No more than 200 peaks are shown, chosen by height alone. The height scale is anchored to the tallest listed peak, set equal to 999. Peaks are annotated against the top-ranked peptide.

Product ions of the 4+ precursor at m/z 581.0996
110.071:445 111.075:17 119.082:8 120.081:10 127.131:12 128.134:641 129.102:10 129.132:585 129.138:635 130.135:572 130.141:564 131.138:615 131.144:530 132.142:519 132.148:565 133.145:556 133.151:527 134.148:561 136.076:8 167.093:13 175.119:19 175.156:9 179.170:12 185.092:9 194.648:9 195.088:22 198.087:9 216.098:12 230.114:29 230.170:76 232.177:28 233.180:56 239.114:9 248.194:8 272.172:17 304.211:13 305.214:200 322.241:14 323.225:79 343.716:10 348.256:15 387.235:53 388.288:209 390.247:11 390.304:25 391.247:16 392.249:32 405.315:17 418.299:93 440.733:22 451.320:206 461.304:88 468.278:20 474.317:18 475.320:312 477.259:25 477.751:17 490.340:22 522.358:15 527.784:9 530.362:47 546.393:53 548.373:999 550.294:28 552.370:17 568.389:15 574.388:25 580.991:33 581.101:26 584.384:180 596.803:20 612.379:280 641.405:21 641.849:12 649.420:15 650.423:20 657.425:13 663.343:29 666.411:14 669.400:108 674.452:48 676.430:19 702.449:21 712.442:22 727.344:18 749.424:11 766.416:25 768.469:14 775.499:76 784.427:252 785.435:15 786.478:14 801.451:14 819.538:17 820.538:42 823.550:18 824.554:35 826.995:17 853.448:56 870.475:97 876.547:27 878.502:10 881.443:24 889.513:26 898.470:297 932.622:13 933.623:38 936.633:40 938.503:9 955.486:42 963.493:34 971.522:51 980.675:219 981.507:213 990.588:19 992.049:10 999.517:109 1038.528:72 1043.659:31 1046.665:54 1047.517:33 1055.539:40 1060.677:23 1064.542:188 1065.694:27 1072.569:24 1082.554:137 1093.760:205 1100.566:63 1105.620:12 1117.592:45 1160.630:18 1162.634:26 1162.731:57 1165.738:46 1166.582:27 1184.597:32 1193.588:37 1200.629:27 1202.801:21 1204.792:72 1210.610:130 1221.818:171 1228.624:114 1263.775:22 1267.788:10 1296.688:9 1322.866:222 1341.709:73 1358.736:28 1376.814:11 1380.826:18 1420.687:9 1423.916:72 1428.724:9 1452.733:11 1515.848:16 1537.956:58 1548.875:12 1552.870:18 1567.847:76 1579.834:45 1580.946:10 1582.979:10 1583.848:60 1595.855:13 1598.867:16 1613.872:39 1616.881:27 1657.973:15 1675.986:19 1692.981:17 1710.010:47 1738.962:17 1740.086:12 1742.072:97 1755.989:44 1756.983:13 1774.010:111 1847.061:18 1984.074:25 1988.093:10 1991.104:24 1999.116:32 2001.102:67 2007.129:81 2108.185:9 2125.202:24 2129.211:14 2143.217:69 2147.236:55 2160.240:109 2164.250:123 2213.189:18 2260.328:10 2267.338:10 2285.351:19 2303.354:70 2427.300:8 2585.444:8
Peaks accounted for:
- y1 +K(+304.21), 451.32
- y2 +P, 548.37
- y3 +K(+304.21), 980.68
- y4 +L, 1093.76
- y5 +Q, 1221.82
- y6 +T, 1322.87
- y7 +T, 1423.92
- y8 +N, 1537.96
- y9++ +D, 827.00
- y10 +G, 1710.01
- y11 +H, 1847.06
- b1 +(+304.21)-L, 418.30
- b2 +G, 475.32
- b3 +H, 612.38
- b4 +G, 669.40
- b5 +D, 784.43
- b6 +N, 898.47
- b7 +T, 999.52
- b8 +T, 1100.57
- b9 +Q, 1228.62
- b10 +L, 1341.71
- b11 +K(+304.21), 1774.01
- y2-H2O, 530.36
- y5-NH3, 1204.79
- y10-NH3, 1692.98
- b5-H2O, 766.42
- b6-NH3, 881.44
- b6-H2O++, 440.73
- b7-H2O, 981.51
- b8-H2O, 1082.55
- b9-H2O, 1210.61
- b11-H2O, 1755.99
- b11-H2O++, 878.50
- a1, 390.30
- a3, 584.38
- a4, 641.41
- a6, 870.48
- a7, 971.52
- a8, 1072.57
- a9, 1200.63
- p++++, 581.10
- int GH-CO, 167.09
- int GH, 195.09
- int NT-H2O, 198.09
- int NT, 216.10
- int TQ, 230.11
- int LK(+304.21), 546.39
- int QLK(+304.21), 674.45
- int TQLK(+304.21), 775.50
- H immonium, 110.07
- tag ion, 305.21
- reporter ion, 127.13
- reporter ion, 128.13
- reporter ion, 129.13
- reporter ion, 129.14
- reporter ion, 130.14
- reporter ion, 130.14
- reporter ion, 131.14
- reporter ion, 131.14
- reporter ion, 132.14
- reporter ion, 132.15
- reporter ion, 133.15
- reporter ion, 133.15
- reporter ion, 134.15
- H immonium M+1, 111.08
- b5 M+1, 785.44
- b11-H2O M+1, 1756.98
ID: (+304.21)-LGHGDNTTQLK(+304.21)PK(+304.21)
Reliability: very high
PTMs: a TMTpro tag on the N-terminus, a TMTpro tag on K11 and a TMTpro tag on K13; Molecular formula: C84[13C]21H176N22[15N]6O29; Precursor error: +0.4 ppm; Matched intensity: 77%; Bond coverage: 12 of 12; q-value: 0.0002; Protein: E3 ubiquitin-protein ligase HERC2 (Herc2, A0A0G2JUC9); Measured neutral mass: 2320.369 Da; Order taken from the database: none

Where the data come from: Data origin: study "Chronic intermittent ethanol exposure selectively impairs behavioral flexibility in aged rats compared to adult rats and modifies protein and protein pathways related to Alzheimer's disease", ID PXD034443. The sample was prepared from Rattus norvegicus. The sample: material: hippocampus; time: aged (70 weeks old at start); tmt mix: ethanol gavage and water gavage rats; fraction: 12. Proteolysis was carried out with trypsin. Measured on Q Exactive HF.